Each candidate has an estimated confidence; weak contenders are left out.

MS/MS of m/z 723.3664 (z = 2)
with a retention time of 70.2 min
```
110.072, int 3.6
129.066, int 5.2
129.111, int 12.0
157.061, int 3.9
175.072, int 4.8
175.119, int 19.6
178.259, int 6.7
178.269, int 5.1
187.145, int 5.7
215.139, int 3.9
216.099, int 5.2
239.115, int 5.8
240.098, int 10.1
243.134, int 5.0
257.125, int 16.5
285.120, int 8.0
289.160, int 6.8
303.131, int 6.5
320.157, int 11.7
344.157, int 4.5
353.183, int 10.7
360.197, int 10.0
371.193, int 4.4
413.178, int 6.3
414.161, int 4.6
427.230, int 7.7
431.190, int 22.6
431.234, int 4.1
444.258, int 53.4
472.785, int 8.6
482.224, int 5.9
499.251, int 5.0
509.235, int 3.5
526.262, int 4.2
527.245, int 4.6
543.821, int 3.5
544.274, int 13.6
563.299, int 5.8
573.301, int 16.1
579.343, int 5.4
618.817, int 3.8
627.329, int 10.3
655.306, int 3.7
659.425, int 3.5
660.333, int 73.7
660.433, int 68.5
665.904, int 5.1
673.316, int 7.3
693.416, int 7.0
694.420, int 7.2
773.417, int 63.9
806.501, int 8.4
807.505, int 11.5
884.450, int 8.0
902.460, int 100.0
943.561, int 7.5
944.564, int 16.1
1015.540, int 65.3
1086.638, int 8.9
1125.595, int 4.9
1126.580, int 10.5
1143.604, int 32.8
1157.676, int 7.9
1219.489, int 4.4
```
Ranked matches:
#1 SSQQLEISEPTAR (confidence 99%)
Molecular formula: C59H100N18O24 | Precursor mass error: +1.7 ppm | Backbone bonds with an ion: 9 of 12 | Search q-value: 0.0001 | Protein match: Hypothetical conserved protein (RHE_CH02340, Q2K7R6) | Position in protein: 2084-2096 | Measured neutral mass: 1444.718 Da | Residues the ladder does not order: P10-A12
Explained peaks:
* 157.061 = b2-H2O
* 175.072 = b2
* 175.119 = y1
* 215.139 = LE-CO internal
* 216.099 = SQ internal
* 243.134 = LE internal
* 257.125 = QQ internal
* 285.120 = b3-H2O
* 303.131 = b3
* 344.157 = SQQ internal
* 353.183 = QLE-H2O internal
* 371.193 = QLE internal
* 413.178 = b4-H2O
* 414.161 = b4-NH3
* 427.230 = y4-NH3
* 431.190 = b4
* 444.258 = y4
* 499.251 = QQLE internal
* 526.262 = b5-H2O
* 527.245 = b5-NH3
* 544.274 = b5
* 563.299 = y10-H2O++
* 573.301 = y5
* 627.329 = y11-H2O++
* 655.306 = b6-H2O
* 660.333 = y6
* 673.316 = b6
* 773.417 = y7
* 884.450 = y8-H2O
* 902.460 = y8
* 1015.540 = y9
* 1125.595 = y10-H2O
* 1126.580 = y10-NH3
* 1143.604 = y10

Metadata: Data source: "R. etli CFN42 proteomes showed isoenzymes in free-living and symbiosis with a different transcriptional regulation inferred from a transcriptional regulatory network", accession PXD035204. This one is from Rhizobium etli CFN 42. Conditions of this sample: strain: CFN42; material: free-living cells; setting: free-living culture; time: 6 h growth; medium: minimal medium with ammonium chloride and succinate. The proteins underwent trypsin digestion. The mass spectrometer used was LTQ, with HCD as the fragmentation method.